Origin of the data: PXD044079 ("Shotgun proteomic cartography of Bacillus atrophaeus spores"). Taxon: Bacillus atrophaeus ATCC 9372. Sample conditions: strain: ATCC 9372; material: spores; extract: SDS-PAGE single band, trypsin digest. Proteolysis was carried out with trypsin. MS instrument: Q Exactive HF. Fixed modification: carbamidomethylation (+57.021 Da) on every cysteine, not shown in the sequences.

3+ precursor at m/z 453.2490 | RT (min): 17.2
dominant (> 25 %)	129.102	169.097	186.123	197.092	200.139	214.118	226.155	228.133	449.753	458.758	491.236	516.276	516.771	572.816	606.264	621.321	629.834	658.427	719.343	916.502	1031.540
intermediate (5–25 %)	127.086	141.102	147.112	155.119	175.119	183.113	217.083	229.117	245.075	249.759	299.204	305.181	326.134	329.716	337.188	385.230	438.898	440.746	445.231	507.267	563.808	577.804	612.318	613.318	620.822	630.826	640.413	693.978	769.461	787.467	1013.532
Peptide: VNIDEEPKKGTK - 0.99
PTMs: none; Matched intensity: 74%; Bond coverage: 8 of 11; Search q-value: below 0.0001; Source protein: Pyruvate carboxylase (BATR1942_05205, A0ABM5LVT0); Location: 503-514; Measured neutral mass: 1356.725 Da; Residues whose order the peaks leave open: P7-K9, G10-T11
Explained peaks:
129.10  y1-H2O
147.11  y1
186.12  a2
197.09  b2-NH3
200.14  int(NI-CO)
214.12  b2
217.08  int(DE-CO)
226.16  int(PK)
228.13  int(NI)
229.12  int(ID)
245.08  int(DE)
299.20  a3
305.18  y3
329.72  y6^2+
385.23  y7-H2O^2+
449.75  y8-H2O^2+
458.76  y8^2+
507.27  y9-H2O^2+
516.28  y9^2+
563.81  y10-H2O^2+
572.82  y10^2+
620.82  y11-H2O^2+
621.32  y11-NH3^2+
629.83  y11^2+
640.41  y6-H2O
658.43  y6
769.46  y7-H2O
787.47  y7
916.50  y8
1013.53  y9-H2O
1031.54  y9